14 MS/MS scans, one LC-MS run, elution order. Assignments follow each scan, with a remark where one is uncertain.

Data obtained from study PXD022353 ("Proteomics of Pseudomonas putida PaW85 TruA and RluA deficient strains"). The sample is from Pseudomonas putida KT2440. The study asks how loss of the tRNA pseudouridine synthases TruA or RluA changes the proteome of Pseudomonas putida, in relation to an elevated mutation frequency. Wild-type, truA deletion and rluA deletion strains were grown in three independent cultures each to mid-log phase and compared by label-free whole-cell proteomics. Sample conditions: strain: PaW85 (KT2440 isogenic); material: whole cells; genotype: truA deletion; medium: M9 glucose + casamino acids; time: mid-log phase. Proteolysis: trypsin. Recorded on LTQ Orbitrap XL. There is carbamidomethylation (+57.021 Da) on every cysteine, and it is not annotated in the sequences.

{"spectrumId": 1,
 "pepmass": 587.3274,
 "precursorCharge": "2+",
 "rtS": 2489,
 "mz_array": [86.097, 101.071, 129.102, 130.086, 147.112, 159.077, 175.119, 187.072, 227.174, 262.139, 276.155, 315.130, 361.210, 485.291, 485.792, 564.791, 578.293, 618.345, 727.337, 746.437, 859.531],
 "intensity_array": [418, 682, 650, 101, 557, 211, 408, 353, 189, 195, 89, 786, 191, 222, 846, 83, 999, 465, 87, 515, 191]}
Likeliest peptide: GEQLKTIQEK (almost certain)
Assigned peaks: 147.112 is y1 +K | 276.155 is y2 +E | 618.345 is y5 +TIQ | 746.437 is y6 +K | 859.531 is y7 +L | 187.072 is b2 +GE | 315.130 is b3 +Q | 129.102 is y1-H2O | 130.086 is y1-NH3 | 485.291 is y8-H2O²⁺ | 159.077 is a2 | 86.097 is Imm-L/I | 101.071 is Imm-Q

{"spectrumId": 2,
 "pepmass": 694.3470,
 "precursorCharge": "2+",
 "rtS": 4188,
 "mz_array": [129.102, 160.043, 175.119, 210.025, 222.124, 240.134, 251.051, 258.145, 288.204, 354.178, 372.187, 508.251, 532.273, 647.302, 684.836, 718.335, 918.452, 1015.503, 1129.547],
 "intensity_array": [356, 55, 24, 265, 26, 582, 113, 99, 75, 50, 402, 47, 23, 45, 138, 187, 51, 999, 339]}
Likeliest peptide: EKNPSLADDELR at M+1 (about even) or EKNPSLADEDLR at M+1 (less likely)
Another sequence also explains some of the peaks.
Assigned peaks for the leading candidate: 175.119 is y1 +R | 288.204 is y2 +L | 532.273 is y4 +DE | 647.302 is y5 +D | 718.335 is y6 +A | 918.452 is y8 +SL | 1015.503 is y9 +P | 508.251 is y9²⁺ | 1129.547 is y10 +N | 258.145 is b2 +EK | 372.187 is b3 +N | 240.134 is b2-H2O | 354.178 is b3-H2O | 684.836 is p-H2O²⁺

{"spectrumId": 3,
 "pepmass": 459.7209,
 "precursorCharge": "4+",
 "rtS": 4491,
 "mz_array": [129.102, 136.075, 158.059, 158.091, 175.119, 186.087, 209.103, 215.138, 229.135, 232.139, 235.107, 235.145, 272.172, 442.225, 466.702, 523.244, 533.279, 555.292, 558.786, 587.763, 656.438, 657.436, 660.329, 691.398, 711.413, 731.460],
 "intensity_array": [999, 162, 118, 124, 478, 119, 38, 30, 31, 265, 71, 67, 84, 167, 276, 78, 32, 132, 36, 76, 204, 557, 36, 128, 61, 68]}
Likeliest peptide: RCNSREELEQNFPR at M+1 (highly likely)
Assigned peaks: 175.119 is y1 +R | 272.172 is y2 +P | 533.279 is y4 +NF | 466.702 is b7²⁺ | 523.244 is b8²⁺ +L | 587.763 is b9²⁺ +E | 158.091 is y1-NH3

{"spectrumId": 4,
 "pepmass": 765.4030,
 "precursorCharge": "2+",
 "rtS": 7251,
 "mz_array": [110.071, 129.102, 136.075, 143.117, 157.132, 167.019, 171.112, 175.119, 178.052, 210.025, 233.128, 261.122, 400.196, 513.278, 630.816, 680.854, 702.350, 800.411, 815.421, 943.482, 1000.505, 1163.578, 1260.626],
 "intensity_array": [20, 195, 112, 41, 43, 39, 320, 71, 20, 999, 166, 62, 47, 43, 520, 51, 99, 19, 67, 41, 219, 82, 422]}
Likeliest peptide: VAVPYGQLNAN(deam)QVR (about even) or VAVPYGQLN(deam)ANQVR (less likely) or VAVPYGQLNANQ(deam)VR (less likely)
The site of the modification is ambiguous.
Assigned peaks for the leading candidate: 175.119 is y1 +R | 702.350 is y6 | 815.421 is y7 +L | 943.482 is y8 +Q | 1000.505 is y9 +G | 1163.578 is y10 +Y | 1260.626 is y11 +P | 630.816 is y11²⁺ | 171.112 is b2 +VA | 143.117 is a2 | 233.128 is internal-PY-CO | 261.122 is internal-PY | 136.075 is Imm-Y

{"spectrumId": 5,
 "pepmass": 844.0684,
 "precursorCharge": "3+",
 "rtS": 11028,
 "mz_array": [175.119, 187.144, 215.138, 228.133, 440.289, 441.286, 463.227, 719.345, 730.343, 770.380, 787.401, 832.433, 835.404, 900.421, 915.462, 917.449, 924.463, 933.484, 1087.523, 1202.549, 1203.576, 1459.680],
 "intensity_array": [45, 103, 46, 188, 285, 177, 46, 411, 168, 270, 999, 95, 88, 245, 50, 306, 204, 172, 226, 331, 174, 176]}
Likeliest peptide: RAAYAADITYGTNNEFGFDYLR at M+2 (highly likely)
Assigned peaks: 175.119 is y1 +R | 770.380 is y6 | 917.449 is y7 +F | 719.345 is b7 | 832.433 is b8 +I | 933.484 is b9 +T | 900.421 is y7-NH3 | 915.462 is b9-H2O

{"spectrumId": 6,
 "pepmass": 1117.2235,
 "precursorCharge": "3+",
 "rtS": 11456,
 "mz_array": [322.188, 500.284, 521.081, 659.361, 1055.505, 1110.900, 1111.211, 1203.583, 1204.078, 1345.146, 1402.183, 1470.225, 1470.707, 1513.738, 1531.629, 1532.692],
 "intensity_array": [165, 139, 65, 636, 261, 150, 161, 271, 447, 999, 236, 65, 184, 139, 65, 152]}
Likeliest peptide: AIHSHLPADGRPFWVSFTLQDEEVDEVPR at M+2 (about even)
Assigned peaks: 500.284 is y4 | 1203.583 is y20²⁺ | 1345.146 is y23²⁺ +PAD | 1470.225 is y25²⁺ +HL | 1513.738 is y26²⁺ +S | 322.188 is b3 +AIH | 659.361 is b6 +SHL | 1204.078 is y20²⁺+i

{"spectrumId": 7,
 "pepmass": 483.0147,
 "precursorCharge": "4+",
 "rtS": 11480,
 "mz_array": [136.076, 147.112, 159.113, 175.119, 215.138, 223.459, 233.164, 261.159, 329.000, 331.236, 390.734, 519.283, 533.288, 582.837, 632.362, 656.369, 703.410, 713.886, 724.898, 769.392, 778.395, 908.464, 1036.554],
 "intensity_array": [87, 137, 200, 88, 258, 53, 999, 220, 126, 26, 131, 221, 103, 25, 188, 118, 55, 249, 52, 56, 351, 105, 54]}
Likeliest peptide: LFIEN(deam)FKKFEVSDAIK (almost certain)
Assigned peaks: 147.112 is y1 +K | 331.236 is y3 +AI | 533.288 is y5 +SD | 632.362 is y6 +V | 908.464 is y8 +FE | 1036.554 is y9 +K | 582.837 is y10²⁺ +K | 656.369 is y11²⁺ +F | 713.886 is y12²⁺ +N(deam) | 778.395 is y13²⁺ +E | 261.159 is b2 +LF | 769.392 is y13-H2O²⁺ | 233.164 is a2

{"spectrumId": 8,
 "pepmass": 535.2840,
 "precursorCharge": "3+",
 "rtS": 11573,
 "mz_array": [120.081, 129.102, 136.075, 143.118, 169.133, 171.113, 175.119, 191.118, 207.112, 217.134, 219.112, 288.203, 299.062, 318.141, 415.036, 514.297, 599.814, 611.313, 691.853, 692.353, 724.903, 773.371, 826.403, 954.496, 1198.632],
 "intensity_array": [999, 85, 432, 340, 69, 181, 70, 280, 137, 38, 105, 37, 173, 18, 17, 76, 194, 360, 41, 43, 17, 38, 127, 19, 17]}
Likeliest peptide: AVAYPFKFVEERF at M+1 (more likely than not)
Assigned peaks: 826.403 is y6 | 954.496 is y7 +K | 1198.632 is y9 +PF | 599.814 is y9²⁺ | 171.113 is b2 +AV | 143.118 is a2 | 120.081 is Imm-F | 136.075 is Imm-Y

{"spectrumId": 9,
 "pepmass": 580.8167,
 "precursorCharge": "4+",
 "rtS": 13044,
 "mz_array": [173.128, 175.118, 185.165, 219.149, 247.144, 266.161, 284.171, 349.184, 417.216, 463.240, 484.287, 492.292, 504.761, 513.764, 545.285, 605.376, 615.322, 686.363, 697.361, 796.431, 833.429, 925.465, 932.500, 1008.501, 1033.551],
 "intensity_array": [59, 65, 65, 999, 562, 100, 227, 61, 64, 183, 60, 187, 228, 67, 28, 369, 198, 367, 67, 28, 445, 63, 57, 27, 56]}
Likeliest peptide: FVLPSRLNEVETVFAMTVHK at M+3 (highly likely)
Assigned peaks: 284.171 is y2 +HK | 484.287 is y4 +TV | 615.322 is y5 +M | 686.363 is y6 +A | 833.429 is y7 +F | 417.216 is y7²⁺ | 932.500 is y8 +V | 1033.551 is y9 +T | 247.144 is b2 +FV | 266.161 is y2-H2O | 219.149 is a2 | 697.361 is internal-PSRLNE

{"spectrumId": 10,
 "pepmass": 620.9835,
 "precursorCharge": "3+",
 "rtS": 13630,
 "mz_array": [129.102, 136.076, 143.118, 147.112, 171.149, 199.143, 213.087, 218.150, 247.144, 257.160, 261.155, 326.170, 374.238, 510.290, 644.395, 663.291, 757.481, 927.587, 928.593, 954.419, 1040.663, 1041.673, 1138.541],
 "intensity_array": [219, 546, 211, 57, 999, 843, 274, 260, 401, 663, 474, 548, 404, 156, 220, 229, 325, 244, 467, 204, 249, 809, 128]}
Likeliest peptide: GGGIPDLIAIYQDASGN(deam)AK (highly likely)
Assigned peaks: 147.112 is y1 +K | 218.150 is y2 +A | 663.291 is y7 | 954.419 is y9 +YQ | 1138.541 is y11 +AI | 129.102 is y1-H2O | 136.076 is Imm-Y

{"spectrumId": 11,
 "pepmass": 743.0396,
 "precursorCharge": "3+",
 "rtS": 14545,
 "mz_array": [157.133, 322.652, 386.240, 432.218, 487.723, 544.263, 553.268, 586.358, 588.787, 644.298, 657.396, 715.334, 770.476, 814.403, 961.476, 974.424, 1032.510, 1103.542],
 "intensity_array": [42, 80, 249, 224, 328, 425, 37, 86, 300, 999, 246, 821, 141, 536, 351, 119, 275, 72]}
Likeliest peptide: QFNEAGM(ox)LTLAAFVAPDAEGR at M+3 (highly likely)
Assigned peaks: 432.218 is y4 | 644.298 is y6 +PD | 322.652 is y6²⁺ | 715.334 is y7 +A | 814.403 is y8 +V | 961.476 is y9 +F | 1032.510 is y10 +A | 1103.542 is y11 +A

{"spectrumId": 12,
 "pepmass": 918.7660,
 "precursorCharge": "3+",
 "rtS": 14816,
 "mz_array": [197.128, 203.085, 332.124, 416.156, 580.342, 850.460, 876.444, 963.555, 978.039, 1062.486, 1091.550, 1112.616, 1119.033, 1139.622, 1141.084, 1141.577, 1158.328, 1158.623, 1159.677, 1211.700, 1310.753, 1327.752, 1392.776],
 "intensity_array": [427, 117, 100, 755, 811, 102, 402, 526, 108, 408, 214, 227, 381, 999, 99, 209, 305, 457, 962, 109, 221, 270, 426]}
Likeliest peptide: SDGTDMGSFDLN(deam)ADPAPVIDGFSLALK (about even) or SDGTDMGSFDLNADPAPVIDGFSLALK at M+1 (less likely)
Either deamidation, or the instrument picked a heavier isotope.
Assigned peaks for the leading candidate: 963.555 is y9 | 1159.677 is y11 +PV | 580.342 is y11²⁺

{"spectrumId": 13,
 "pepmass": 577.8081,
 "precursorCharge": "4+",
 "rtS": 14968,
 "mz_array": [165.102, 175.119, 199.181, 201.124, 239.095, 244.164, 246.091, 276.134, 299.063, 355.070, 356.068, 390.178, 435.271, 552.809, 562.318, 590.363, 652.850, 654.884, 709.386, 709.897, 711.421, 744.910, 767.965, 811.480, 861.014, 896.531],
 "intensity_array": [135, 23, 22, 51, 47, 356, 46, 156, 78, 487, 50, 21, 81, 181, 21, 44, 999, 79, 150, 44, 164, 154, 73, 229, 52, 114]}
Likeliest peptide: EAGKTFANAIAEVREAVDFLR at M+1 (highly likely)
Assigned peaks: 175.119 is y1 +R | 435.271 is y3 +FL | 552.809 is y9²⁺ | 652.850 is y11²⁺ +AE | 709.386 is y12²⁺ +I | 744.910 is y13²⁺ +A

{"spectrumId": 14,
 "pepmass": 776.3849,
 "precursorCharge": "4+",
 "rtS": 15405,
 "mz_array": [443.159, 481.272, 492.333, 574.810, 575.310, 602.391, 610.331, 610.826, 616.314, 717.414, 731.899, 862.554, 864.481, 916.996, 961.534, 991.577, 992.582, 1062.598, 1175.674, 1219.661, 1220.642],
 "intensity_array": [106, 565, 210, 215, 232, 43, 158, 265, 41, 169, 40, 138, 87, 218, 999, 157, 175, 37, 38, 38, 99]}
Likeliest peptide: QMEAMGCDSVAIKDM(ox)AGLLTPFATGELVK at M+3 (less likely) or QMEAM(ox)GCDSVAIKDMAGLLTPFATGELVK at M+3 (less likely) or QM(ox)EAMGCDSVAIKDMAGLLTPFATGELVK at M+3 (less likely)
The site of the modification is ambiguous.
Assigned peaks for the leading candidate: 717.414 is y7 | 864.481 is y8 +F | 961.534 is y9 +P | 481.272 is y9²⁺ | 1175.674 is y11 +LT | 443.159 is b4-NH3